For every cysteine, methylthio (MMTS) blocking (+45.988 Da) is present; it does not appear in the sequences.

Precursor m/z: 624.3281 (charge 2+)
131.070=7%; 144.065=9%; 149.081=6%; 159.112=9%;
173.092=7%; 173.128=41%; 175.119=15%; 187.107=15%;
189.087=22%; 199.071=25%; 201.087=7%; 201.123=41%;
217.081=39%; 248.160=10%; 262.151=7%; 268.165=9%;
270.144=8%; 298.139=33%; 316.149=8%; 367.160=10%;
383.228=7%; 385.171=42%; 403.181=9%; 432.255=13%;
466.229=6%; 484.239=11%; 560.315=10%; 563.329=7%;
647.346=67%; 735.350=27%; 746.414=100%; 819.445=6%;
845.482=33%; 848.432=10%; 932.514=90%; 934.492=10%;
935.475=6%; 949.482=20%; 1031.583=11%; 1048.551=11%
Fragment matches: {"internal VS-CO": 159.112, "internal TV-CO": 173.128, "y1": 175.119, "internal VS": 187.107, "a2": 189.087, "b2-H2O": 199.071, "internal TV": 201.123, "b2": 217.081, "y2": 262.151, "b3-H2O": 298.139, "b3": 316.149, "b4-H2O": 385.171, "b4": 403.181, "y4": 432.255, "b5-H2O": 484.239, "y5": 560.315, "y6": 647.346, "y7": 746.414, "y8": 845.482, "y9": 932.514, "y10": 1031.583}
Sequences that fit:
  DTVSVVSQGLSR (confidence 0.90)
Molecular formula: C51H90N16O20; Precursor mass error: -8.1 ppm; Backbone bonds with an ion: 9 of 11; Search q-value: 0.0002; Species: Marchantia polymorpha; Measured neutral mass: 1246.642 Da; Order not fixed by the main ion series: D1-T2, G9-L10

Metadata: Sampled organism(s): Marchantia polymorpha. Protease: trypsin. Mass spectrometer: Orbitrap Exploris 480. Fragmentation method: HCD.